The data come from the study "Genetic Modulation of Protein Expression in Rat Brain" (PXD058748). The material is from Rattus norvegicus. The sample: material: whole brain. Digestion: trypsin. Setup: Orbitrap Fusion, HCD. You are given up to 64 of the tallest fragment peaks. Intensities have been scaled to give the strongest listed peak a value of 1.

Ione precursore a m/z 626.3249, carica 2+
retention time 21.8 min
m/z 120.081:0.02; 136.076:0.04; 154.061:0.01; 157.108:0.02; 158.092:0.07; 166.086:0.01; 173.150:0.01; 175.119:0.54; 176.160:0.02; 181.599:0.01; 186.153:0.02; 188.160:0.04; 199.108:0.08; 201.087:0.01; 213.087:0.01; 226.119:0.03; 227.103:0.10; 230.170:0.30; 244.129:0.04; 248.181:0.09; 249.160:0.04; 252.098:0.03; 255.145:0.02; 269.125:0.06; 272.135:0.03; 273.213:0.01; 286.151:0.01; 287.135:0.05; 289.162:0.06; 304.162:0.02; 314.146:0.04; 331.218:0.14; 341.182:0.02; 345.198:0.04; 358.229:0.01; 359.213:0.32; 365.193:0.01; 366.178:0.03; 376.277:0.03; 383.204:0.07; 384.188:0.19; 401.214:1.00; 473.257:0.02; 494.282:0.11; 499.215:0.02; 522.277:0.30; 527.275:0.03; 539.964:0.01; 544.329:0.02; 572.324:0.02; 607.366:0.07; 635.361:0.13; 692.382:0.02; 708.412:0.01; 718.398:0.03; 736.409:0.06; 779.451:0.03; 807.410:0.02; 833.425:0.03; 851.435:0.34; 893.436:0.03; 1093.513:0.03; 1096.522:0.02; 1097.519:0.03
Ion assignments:
  175.119 y1 +R
  304.162 y2 +E
  401.214 y3 +P
  893.436 y7
  359.213 b1 +[TMT6plex]-E
  522.277 b2 +Y
  635.361 b3 +I
  736.409 b4 +T
  851.435 b5 +D
  157.108 y1-H2O
  158.092 y1-NH3
  286.151 y2-H2O
  287.135 y2-NH3
  383.204 y3-H2O
  384.188 y3-NH3
  499.215 y4-NH3
  718.398 b4-H2O
  833.425 b5-H2O
  331.218 a1
  494.282 a2
  607.366 a3
  708.412 a4
  199.108 internal PE-CO
  213.087 internal DP
  227.103 internal PE
  136.076 immonium Y
  230.170 cleaved tag
Matches: {"[TMT6plex]-EYITDPER": "99%"}
Formula: C52[13C]4H87N12[15N]O19 | Theoretical neutral mass: 1250.6346 Da | Matched intensity: 80% | Order taken from the database: none